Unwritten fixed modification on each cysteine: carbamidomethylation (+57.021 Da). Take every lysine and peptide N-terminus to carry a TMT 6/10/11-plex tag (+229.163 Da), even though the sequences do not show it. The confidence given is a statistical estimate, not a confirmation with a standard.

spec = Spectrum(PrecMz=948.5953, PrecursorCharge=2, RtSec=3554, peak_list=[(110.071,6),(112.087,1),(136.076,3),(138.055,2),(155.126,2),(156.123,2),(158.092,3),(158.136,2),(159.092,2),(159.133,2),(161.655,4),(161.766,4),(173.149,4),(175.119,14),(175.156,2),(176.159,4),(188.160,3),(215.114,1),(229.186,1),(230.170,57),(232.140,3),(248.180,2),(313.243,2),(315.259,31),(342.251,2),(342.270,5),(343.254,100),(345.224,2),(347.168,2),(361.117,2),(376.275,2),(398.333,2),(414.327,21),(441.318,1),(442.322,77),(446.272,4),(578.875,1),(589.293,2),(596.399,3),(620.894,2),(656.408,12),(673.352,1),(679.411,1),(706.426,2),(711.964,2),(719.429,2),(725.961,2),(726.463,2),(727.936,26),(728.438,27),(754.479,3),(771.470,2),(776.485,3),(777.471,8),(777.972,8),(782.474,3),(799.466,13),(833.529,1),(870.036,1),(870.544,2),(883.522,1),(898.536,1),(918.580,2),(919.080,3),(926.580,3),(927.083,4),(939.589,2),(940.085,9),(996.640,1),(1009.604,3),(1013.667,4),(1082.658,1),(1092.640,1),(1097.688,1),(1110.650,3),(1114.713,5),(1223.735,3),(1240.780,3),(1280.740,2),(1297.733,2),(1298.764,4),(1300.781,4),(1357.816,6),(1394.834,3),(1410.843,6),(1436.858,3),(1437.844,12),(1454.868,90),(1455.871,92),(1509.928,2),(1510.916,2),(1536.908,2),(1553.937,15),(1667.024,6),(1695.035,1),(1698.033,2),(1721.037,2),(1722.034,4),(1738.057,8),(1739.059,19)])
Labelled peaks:
  175.119 y1
  232.140 y2
  345.224 y3
  446.272 y4
  656.408 y6
  1013.667 y7
  1114.713 y8
  1300.781 y9
  1357.816 y10
  679.411 y10^2
  1454.868 y11
  727.936 y11^2
  1553.937 y12
  777.471 y12^2
  343.254 b1
  442.322 b2
  596.399 b4
  782.474 b5
  883.522 b6
  1240.780 b7
  620.894 b7^2
  725.961 b9^2
  776.485 b10^2
  158.092 y1-NH3
  215.114 y2-NH3
  996.640 y7-NH3
  1097.688 y8-NH3
  1436.858 y11-H2O
  1437.844 y11-NH3
  719.429 y11-NH3^2
  1536.908 y12-NH3
  315.259 a1
  414.327 a2
  754.479 a5
  939.589 p-H2O^2
  940.085 p-NH3^2
  799.466 int(PGWTK)
  112.087 imm(R-NH3)
  159.092 imm(W)
  230.170 whole tag
  726.463 b9^2 iso1
  728.438 y11^2 iso1
  777.972 y12^2 iso1
  1455.871 y11 iso1
Likeliest peptide: LVPGWTKPITIGR
Match probability: 0.99
Theoretical neutral mass: 1895.1762 Da
Error: -0.1 ppm
Matched intensity: 81%
Cleavages seen: 11 of 12
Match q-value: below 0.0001
Taxon: Mus musculus
Observed mass: 1895.176 Da
Order not shown by the fragments: P8-I9

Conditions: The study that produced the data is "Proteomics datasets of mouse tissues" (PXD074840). Biological source: Mus musculus. Conditions of this sample: strain: C57BL/6N; sex: male and female mixed in TMT set. Peptides were generated by digestion with trypsin. MS/MS on Orbitrap Exploris 240, fragmentation by HCD.